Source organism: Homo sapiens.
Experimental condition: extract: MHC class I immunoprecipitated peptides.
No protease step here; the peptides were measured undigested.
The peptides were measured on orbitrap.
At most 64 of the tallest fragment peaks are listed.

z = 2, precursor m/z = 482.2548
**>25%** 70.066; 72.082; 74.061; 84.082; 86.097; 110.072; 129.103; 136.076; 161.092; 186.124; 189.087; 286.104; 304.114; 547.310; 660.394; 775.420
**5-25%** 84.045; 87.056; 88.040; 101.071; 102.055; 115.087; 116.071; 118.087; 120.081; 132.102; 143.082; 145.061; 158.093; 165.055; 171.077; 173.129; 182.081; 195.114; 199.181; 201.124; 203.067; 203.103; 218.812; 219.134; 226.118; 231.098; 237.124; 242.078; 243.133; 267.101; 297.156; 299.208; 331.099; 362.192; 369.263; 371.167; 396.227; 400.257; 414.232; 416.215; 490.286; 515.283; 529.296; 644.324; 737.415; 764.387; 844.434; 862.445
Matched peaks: y1 132.102; y3 362.192; y4 490.286; y5 547.310; y6 660.394; y7 775.420; y8 862.445; b2 189.087; b3 304.114; y2-H2O 243.133; y5-H2O 529.296; y8-H2O 844.434; b2-H2O 171.077; b3-H2O 286.104; a1 74.061; a2 161.092; internal GK 186.124; internal SD 203.067; internal TE-CO 203.103; internal TE 231.098; internal LGK 299.208; internal LGKT 400.257; internal DLGK 414.232; internal GKTE 416.215; immonium E-H2O 84.045; immonium K-NH3 84.082; immonium L/I 86.097; immonium D 88.040; immonium E 102.055
Hits:
1. TSDLGKTEL (99%)
PTMs: none
Molecular formula: C40H70N10O17
Precursor mass error: +3.1 ppm
Intensity explained: 59%
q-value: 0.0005
From protein: Zinc finger MYM-type protein 1 (ZMYM1, Q5SVZ6)
Measured neutral mass: 962.495 Da
Stretches of unproven order: T7-E8